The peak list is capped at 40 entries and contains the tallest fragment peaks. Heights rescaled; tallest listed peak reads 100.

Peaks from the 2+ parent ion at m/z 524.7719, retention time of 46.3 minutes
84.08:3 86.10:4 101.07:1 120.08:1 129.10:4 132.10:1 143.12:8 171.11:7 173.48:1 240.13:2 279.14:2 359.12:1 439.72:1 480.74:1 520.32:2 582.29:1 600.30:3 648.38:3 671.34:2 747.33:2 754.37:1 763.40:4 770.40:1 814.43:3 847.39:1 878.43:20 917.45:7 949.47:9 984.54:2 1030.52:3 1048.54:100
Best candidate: VADDQKLM(ox)I, 0.99
Mass error: +2.1 ppm | Intensity explained: 88% | Cleavages seen: 7 of 8 | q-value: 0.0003 | Neutral mass: 1047.529 Da | Order not shown by the fragments: K6-L7
Identified fragments: 132.10 (y1), 279.14 (y2), 520.32 (y4), 648.38 (y5), 763.40 (y6), 878.43 (y7), 439.72 (y7(2+)), 949.47 (y8), 171.11 (b2), 770.40 (b7), 917.45 (b8), 814.43 (y7-64), 143.12 (a2), 1048.54 (parent), 359.12 (int. DDQ), 84.08 (K-17 immonium), 86.10 (L/I immonium), 101.07 (Q immonium)

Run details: Derived from Homo sapiens. The experiment did not involve protease digestion of the sample. These spectra were measured on Orbitrap Fusion.